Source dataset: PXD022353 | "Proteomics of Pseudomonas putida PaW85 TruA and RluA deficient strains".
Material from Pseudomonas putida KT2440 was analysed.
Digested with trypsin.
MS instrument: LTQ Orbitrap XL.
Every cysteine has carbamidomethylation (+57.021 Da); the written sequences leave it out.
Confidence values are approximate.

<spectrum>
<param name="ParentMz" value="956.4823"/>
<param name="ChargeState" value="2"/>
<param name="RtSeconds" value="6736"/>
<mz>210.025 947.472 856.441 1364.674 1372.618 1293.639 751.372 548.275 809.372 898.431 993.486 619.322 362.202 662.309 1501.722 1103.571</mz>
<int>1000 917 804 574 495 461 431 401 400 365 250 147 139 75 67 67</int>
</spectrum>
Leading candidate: EAPLHASNVAIFNGETNK
Chance of being right: 99%
Mods: none; Molecular formula: C83H130N24O28; Precursor error: +0.7 ppm; Backbone bonds with an ion: 9 of 17; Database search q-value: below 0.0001; Protein: Large ribosomal subunit protein uL24 (rplX, Q88QM4); Residues: 61-78; Species: Pseudomonas putida; Observed mass: 1910.950 Da; Stretches of unproven order: E1-A2, P3-L4, S7-V9, A10-I11, G14-E15, T16-K18
Peak labels: 362.202 [y_3]; 662.309 [y_6]; 809.372 [y_7]; 993.486 [y_9]; 1293.639 [y_12]; 1501.722 [y_14]; 751.372 [y_14(2+)]; 856.441 [y_16(2+)]; 548.275 [b_5]; 619.322 [b_6]; 1103.571 [b_11]; 1364.674 [b_13]; 947.472 [prec-18(2+)]